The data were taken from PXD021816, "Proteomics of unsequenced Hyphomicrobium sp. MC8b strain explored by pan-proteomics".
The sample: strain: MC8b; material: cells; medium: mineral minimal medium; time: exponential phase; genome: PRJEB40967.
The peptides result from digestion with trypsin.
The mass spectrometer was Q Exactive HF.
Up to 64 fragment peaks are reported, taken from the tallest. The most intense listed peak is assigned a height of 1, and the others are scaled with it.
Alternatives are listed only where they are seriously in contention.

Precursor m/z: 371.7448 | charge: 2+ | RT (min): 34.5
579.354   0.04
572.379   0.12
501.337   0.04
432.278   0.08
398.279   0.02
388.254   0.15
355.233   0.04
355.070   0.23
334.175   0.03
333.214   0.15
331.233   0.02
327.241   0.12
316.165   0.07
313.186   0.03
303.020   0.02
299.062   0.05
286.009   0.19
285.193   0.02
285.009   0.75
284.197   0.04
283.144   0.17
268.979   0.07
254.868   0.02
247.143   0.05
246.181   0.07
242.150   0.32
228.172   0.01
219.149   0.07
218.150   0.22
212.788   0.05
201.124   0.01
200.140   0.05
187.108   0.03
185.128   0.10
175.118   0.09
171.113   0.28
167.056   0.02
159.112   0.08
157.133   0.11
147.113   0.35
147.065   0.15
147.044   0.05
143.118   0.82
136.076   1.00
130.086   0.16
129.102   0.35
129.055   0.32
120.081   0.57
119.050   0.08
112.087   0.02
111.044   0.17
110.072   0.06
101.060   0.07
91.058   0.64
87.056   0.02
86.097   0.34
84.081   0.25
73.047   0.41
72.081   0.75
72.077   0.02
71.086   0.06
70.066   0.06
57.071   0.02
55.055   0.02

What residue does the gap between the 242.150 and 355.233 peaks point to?
That is a gap of 113.083, so it matches leucine or isoleucine (L/I) (residue mass 113.084).

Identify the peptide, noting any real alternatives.
AVALGLAK, 99%

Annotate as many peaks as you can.
72.081: V immonium, 84.081: K-NH3 immonium, 86.097: L/I immonium, 129.102: y1-H2O, 130.086: y1-NH3, 143.118: a2, 147.113: y1, 171.113: b2, 200.140: y2-H2O, 201.124: y2-NH3, 218.150: y2, 242.150: b3, 284.197: internal VAL, 327.241: a4, 331.233: y3, 355.233: b4, 388.254: y4, 501.337: y5, 572.379: y6

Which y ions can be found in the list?
y1, y2, y3, y4, y5 and y6.

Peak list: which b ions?
b2, b3 and b4.